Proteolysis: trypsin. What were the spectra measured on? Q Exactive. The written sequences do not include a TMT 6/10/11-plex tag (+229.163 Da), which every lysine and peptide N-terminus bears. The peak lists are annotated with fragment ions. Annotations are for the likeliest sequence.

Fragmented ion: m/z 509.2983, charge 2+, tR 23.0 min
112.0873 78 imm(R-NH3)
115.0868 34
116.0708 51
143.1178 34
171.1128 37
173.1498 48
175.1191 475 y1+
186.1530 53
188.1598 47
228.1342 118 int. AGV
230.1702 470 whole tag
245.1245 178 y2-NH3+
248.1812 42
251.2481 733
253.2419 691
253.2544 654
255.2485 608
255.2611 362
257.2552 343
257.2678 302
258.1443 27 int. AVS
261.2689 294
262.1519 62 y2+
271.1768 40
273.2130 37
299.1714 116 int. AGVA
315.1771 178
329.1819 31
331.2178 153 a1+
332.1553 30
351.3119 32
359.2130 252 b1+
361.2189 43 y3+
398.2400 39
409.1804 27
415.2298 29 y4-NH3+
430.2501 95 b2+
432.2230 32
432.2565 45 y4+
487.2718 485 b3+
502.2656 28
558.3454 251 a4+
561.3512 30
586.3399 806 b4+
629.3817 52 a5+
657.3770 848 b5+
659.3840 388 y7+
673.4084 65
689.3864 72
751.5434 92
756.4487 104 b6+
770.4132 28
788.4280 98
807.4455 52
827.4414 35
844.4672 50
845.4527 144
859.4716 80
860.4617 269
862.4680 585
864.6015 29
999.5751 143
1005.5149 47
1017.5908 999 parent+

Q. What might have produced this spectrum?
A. EAGVAVSR 0.99

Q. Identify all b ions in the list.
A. b1, b2, b3, b4, b5 and b6.

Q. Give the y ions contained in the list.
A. y1, y2, y3, y4 and y7.

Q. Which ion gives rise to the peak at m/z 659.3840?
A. It is y7+ at m/z 659.3840: the last 7 residues (AGVAVSR), charge 1+.